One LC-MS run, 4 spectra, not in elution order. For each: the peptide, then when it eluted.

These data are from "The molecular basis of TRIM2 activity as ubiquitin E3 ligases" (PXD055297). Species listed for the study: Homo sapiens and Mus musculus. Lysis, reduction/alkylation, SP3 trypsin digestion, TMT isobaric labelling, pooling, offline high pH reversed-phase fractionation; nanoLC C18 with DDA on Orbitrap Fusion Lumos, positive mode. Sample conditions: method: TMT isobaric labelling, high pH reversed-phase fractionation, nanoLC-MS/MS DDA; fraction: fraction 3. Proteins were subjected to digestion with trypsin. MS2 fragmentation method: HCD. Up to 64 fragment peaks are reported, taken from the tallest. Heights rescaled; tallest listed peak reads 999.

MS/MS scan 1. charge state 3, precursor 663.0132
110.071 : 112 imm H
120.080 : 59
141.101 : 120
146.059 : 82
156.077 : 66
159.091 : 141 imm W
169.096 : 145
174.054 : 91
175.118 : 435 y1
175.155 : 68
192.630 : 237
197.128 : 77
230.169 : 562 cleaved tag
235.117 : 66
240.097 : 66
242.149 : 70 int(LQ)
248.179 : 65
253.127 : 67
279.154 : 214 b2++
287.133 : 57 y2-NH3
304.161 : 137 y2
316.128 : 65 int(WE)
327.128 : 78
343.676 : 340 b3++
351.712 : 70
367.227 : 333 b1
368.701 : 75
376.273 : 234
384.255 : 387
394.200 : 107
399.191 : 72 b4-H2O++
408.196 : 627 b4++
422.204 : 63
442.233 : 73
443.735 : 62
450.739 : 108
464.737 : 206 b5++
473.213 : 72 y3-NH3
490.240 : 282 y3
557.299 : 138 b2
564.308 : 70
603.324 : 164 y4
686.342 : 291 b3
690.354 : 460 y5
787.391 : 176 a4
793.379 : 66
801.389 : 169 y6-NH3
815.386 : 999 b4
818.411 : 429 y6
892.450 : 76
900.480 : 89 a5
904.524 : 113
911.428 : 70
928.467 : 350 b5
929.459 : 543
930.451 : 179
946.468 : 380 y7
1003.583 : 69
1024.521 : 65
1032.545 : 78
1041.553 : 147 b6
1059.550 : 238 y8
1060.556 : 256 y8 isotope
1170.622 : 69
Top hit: [+229.1629]-HW[+3.9949]EEILQQSLWER
ID confidence: 90%
Lower-ranked matches: -
tR = 76.7 min

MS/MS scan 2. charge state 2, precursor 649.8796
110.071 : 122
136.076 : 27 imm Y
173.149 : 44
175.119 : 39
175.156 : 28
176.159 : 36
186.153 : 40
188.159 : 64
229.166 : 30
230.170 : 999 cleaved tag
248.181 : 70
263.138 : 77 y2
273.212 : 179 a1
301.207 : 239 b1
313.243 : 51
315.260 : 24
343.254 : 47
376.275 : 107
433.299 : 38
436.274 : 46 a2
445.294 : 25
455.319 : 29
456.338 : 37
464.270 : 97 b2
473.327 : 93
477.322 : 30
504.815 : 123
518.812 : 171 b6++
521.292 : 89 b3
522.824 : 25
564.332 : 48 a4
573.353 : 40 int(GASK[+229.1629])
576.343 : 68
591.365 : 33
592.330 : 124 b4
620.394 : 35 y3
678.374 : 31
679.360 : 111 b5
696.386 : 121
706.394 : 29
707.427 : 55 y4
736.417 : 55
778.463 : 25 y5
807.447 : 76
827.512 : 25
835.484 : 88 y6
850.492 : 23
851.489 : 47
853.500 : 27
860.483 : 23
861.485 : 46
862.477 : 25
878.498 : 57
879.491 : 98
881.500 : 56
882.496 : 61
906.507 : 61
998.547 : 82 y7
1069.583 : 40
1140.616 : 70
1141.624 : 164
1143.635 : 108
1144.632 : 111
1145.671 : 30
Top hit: [+229.1629]-AYGASK[+229.1629]PF
ID confidence: 99%
Lower-ranked matches: -
tR = 49.4 min

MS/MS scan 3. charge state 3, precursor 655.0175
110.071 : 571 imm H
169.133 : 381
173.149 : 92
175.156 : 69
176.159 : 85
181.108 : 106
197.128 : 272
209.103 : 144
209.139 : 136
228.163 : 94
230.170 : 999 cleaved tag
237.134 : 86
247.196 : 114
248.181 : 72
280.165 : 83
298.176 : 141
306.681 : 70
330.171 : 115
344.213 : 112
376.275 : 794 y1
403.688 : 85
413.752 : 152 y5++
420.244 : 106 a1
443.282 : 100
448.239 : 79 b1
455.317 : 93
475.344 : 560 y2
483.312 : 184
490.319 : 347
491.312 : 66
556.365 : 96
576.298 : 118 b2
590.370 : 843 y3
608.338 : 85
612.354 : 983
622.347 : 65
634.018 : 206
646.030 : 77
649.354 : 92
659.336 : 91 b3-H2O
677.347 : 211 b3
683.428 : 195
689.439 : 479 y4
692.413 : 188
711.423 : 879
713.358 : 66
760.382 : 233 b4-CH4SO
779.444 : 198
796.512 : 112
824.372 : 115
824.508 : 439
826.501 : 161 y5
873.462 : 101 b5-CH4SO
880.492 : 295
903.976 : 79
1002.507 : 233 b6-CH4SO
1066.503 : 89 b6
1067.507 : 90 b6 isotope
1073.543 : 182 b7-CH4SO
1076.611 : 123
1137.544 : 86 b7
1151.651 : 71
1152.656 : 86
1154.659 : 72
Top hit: [+229.1629]-W[+31.9898]QTM[+15.9949]IEAHVDVK[+229.1629]
ID confidence: 90%
Lower-ranked matches: -
tR = 52.0 min

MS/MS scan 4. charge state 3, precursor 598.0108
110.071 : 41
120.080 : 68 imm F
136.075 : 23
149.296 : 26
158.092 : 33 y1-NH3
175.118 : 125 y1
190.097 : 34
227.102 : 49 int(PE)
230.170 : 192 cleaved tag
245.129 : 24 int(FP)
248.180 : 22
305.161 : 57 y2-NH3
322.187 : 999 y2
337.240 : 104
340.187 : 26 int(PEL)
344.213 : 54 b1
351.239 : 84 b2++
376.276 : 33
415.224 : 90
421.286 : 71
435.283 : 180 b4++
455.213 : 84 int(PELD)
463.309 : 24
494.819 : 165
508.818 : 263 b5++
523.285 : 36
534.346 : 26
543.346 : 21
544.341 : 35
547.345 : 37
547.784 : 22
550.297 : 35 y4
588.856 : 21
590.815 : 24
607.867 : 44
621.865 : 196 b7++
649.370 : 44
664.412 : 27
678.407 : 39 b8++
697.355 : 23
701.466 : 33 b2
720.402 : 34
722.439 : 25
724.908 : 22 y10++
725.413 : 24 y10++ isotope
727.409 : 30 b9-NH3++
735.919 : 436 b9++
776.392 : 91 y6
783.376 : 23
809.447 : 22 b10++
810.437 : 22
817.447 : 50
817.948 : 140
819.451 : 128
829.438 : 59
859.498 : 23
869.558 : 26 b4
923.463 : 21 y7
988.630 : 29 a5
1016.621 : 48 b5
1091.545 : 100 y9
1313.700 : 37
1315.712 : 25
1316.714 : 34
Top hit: [+229.1629]-NK[+229.1629]PAFPELDFR
ID confidence: 99%
Lower-ranked matches: -
tR = 68.0 min